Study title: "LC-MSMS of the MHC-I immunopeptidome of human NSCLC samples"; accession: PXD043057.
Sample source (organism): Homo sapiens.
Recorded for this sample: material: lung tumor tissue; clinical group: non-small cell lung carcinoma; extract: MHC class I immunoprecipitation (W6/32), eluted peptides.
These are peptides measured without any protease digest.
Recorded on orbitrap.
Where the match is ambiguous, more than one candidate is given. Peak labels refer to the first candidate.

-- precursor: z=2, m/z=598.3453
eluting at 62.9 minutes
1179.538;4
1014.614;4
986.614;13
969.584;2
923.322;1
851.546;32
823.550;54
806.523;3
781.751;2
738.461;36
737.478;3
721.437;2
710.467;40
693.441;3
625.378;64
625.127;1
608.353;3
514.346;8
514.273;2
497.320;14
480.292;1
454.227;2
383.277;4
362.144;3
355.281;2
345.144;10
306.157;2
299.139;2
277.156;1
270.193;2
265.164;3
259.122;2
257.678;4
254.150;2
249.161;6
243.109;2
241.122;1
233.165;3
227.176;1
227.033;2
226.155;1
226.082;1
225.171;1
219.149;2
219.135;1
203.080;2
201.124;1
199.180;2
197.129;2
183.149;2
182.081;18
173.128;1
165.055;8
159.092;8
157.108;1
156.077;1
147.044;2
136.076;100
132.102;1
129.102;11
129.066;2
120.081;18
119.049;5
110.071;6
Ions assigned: y1 +Y 182.081, y2 +Y 345.144, b2 +RI 270.193, b3 +L 383.277, b4 +N 497.320, b4++ 249.161, b5 +Q 625.378, b6 +I 738.461, b7 +L 851.546, b8 +Y 1014.614, b4-NH3 480.292, b5-NH3 608.353, b6-NH3 721.437, a3 355.281, a6 710.467, a7 823.550, a8 986.614, internal-IL-CO 199.180, internal-IL 227.176, internal-NQ 243.109, internal-LY 277.156, immonium Y 136.076
Peptide call: RILNQILYY - firm
Molecular formula: C57H90N14O14 | Cleavages seen: 7 of 8 | Protein's organism: Homo sapiens | Observed mass: 1194.676 Da | Residues the ladder does not order: R1-I2